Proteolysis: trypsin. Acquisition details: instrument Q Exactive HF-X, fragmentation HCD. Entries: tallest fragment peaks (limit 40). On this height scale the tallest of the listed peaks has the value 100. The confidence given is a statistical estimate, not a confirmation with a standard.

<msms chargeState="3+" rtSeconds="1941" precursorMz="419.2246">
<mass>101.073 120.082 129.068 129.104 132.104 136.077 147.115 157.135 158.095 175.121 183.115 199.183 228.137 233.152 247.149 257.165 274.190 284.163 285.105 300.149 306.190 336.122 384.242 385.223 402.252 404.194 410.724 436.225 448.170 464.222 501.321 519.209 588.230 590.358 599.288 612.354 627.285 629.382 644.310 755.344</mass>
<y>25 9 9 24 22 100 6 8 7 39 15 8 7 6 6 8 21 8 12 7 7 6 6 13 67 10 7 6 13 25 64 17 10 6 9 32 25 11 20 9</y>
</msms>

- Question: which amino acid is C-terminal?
  Residue: arginine (R).

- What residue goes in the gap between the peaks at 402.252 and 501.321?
  The gap comes to 99.069. The residue that fits is valine (V), residue mass 99.068.

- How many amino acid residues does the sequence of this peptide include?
  It has 10 residues.

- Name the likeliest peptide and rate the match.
  1. KYN[+0.9840]GYQVQVR (very likely, 95%)

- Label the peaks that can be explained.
  imm Q (101.073) | imm Y (136.077) | y1-NH3 (158.095) | y1 (175.121) | internal QV (228.137) | y2-NH3 (257.165) | y2 (274.190) | internal YN[+0.9840]G (336.122) | y3-H2O (384.242) | y3-NH3 (385.223) | y3 (402.252) | a4 (436.225) | b4 (464.222) | y4 (501.321) | a5 (599.288) | y5-NH3 (612.354) | b5 (627.285) | y5 (629.382) | b6 (755.344)